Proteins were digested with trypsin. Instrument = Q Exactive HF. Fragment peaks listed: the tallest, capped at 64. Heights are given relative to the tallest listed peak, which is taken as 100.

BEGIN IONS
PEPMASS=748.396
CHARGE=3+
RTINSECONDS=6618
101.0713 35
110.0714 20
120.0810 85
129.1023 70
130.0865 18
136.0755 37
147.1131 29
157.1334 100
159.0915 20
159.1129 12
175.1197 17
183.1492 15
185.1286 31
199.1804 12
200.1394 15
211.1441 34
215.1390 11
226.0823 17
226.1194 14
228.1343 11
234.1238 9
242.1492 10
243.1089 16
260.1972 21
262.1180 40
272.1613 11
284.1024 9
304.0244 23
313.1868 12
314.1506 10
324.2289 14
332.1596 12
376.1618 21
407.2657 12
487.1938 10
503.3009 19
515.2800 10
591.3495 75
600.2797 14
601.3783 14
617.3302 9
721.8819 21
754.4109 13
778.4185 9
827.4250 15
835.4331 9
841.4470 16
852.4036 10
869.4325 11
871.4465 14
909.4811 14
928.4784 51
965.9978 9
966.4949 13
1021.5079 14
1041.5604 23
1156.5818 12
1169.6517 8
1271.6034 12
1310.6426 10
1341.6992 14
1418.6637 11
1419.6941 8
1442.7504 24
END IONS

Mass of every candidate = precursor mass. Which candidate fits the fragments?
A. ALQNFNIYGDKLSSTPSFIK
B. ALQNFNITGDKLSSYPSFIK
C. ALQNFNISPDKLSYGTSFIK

B: ALQNFNITGDKLSSYPSFIK.

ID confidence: 0.99
Fragment ions: 101.0713 imm. Q, 120.0810 imm. F, 129.1023 y1-H2O+, 130.0865 y1-NH3+, 136.0755 imm. Y, 147.1131 y1+, 157.1334 a2+, 185.1286 b2+, 200.1394 internal-NI-CO, 215.1390 internal-IT, 228.1343 internal-NI, 234.1238 internal-NF-CO, 242.1492 internal-LQ, 243.1089 internal-QN, 260.1972 y2+, 262.1180 internal-NF, 272.1613 internal-ITG, 313.1868 b3+, 314.1506 internal-PSF-H2O, 332.1596 internal-PSF, 376.1618 internal-NFN, 407.2657 y3+, 591.3495 y5+, 721.8819 y13++, 754.4109 y6+, 778.4185 y14++, 835.4331 y15++, 841.4470 y7+, 928.4784 y8+, 965.9978 y17++, 966.4949 y17++ isotope, 1021.5079 y18-NH3++, 1041.5604 y9+, 1169.6517 y10+, 1341.6992 y12+, 1442.7504 y13+